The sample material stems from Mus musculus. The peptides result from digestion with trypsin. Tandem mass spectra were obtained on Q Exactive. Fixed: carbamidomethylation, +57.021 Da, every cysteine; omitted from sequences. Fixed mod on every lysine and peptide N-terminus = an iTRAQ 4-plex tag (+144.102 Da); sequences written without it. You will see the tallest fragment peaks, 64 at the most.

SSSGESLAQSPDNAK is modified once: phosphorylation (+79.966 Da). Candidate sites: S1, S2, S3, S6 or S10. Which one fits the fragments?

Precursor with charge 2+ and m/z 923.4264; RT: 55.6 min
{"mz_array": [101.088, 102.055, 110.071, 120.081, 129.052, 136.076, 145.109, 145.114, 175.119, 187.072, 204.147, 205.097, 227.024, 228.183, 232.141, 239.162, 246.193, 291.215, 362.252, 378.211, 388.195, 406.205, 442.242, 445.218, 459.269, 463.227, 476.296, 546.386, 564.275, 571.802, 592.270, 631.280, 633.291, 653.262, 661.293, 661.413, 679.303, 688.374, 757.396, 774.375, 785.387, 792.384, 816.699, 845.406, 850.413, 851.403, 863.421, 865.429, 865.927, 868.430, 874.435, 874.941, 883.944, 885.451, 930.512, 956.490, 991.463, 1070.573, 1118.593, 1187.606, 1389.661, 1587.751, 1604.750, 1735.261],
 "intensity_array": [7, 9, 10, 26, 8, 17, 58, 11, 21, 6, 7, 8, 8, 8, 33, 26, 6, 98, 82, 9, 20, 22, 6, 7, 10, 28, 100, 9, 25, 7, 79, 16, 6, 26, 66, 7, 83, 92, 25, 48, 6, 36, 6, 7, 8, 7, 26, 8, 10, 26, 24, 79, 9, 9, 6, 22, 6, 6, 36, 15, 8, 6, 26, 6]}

S10 bears the modification, and the peptide is SSSGESLAQS(+79.97)PDNAK. When tested against b6 at 679.303, b7 at 792.384 and b8 at 863.421, the placement at S10 holds and the placement at S6 does not. Agreement with b5 at 592.270, b6 at 679.303 and b7 at 792.384 is found for S10 but not for S3. Compatible with b5 at 592.270, b6 at 679.303 and b7 at 792.384: S10. Not compatible: S2.

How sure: near certain
Interpreted peaks:
* 291.215 = y1
* 362.252 = y2
* 476.296 = y3
* 688.374 = y5
* 232.141 = b1
* 406.205 = b3
* 463.227 = b4
* 592.270 = b5
* 679.303 = b6
* 792.384 = b7
* 863.421 = b8
* 459.269 = y3-NH3
* 757.396 = y6-H3PO4
* 885.451 = y7-H3PO4
* 956.490 = y8-H3PO4
* 388.195 = b3-H2O
* 445.218 = b4-H2O
* 661.293 = b6-H2O
* 774.375 = b7-H2O
* 845.406 = b8-H2O
* 204.147 = a1
* 378.211 = a3
* 564.275 = a5
* 874.435 = p-H3PO4²⁺
* 187.072 = internal GE
* 102.055 = imm. E
* 145.109 = cleaved tag